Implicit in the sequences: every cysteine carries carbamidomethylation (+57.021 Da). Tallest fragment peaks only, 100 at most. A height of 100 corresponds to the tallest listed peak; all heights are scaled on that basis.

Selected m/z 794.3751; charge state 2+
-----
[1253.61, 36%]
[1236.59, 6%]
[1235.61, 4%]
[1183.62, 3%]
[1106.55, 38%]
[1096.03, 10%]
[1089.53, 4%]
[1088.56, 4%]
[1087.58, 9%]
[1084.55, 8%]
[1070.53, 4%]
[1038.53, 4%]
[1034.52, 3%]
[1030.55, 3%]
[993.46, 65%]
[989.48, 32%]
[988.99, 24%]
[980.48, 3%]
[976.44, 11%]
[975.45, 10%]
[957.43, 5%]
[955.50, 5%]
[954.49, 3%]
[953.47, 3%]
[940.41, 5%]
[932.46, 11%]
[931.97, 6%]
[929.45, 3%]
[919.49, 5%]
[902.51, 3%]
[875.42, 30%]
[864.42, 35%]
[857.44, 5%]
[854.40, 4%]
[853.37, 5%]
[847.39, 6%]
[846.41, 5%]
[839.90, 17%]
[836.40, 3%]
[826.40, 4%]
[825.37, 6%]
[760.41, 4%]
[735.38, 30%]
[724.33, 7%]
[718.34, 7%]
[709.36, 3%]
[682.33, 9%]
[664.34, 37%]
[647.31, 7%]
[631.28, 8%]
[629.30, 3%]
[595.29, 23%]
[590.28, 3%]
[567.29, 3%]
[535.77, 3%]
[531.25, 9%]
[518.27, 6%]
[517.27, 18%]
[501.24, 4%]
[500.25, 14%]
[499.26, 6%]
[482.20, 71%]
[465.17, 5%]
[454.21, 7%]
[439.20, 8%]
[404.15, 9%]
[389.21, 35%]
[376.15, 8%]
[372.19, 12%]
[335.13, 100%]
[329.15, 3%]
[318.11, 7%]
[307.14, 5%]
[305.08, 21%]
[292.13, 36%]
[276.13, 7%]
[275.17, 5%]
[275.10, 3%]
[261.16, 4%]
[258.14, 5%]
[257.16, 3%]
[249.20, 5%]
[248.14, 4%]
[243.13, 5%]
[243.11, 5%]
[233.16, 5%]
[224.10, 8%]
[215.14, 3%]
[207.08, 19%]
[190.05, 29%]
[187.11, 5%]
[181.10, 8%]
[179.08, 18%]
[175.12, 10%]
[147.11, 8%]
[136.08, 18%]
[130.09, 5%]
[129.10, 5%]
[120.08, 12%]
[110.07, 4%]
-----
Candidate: (+43.01)-YQFIEEAFQNQK
P(correct): 0.50
Runners-up: (+43.01)-YQFLEEAFQNQK (confidence 0.50)
Peak identities, taking the likeliest candidate: [(335.13, "b2"), (482.20, "b3"), (993.46, "y8"), (1106.55, "y9"), (664.34, "y5"), (1253.61, "y10"), (389.21, "y3"), (864.42, "y7"), (735.38, "y6"), (595.29, "b4"), (207.08, "b1"), (179.08, "a1"), (136.08, "imm(Y)"), (517.27, "y4"), (500.25, "y4-NH3"), (120.08, "imm(F)"), (372.19, "y3-NH3"), (975.45, "y8-H2O"), (682.33, "y11-H2O 2+"), (147.11, "y1"), (724.33, "b5"), (276.13, "QF internal"), (454.21, "a3"), (318.11, "b2-NH3"), (499.26, "y4-H2O"), (825.37, "a6"), (1236.59, "y10-NH3"), (847.39, "y7-NH3"), (307.14, "a2"), (275.17, "y2"), (129.10, "y1-H2O"), (846.41, "y7-H2O"), (853.37, "b6"), (233.16, "FI-CO internal"), (243.11, "QN internal"), (465.17, "b3-NH3"), (130.09, "y1-NH3"), (243.13, "IE internal"), (258.14, "y2-NH3"), (1235.61, "y10-H2O"), (261.16, "FI internal"), (248.14, "QF-CO internal"), (257.16, "y2-H2O"), (215.14, "IE-CO internal")]

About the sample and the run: Sample organism: Homo sapiens. Digestion protease: trypsin. Fragmentation was carried out by HCD.